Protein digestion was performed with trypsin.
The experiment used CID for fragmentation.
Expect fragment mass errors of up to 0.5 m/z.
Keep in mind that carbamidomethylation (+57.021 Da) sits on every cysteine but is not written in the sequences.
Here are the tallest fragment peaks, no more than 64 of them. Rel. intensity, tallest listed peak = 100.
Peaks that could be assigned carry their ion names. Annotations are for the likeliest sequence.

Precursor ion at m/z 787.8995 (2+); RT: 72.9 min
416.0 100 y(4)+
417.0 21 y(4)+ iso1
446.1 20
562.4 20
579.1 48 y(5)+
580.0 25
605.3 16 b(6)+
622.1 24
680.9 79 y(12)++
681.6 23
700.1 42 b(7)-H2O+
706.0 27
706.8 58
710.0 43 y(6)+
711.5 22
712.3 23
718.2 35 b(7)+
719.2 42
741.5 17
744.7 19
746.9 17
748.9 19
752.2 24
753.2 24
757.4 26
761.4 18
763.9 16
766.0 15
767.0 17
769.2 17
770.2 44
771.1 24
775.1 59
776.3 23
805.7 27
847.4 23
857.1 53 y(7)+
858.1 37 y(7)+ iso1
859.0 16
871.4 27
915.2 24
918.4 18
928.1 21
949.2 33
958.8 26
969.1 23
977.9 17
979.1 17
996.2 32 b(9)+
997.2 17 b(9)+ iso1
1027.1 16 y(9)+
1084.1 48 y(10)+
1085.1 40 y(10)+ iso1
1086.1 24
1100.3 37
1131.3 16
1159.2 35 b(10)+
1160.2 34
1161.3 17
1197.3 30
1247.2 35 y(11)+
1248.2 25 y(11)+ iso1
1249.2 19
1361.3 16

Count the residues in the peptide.
Its length is 14 residues.

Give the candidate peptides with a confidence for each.
- TLLYGGIFMYPGDK - confident

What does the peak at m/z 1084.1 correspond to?
What appears at m/z 1084.1 is y(10)+, namely the last 10 residues (GGIFMYPGDK), charge 1+.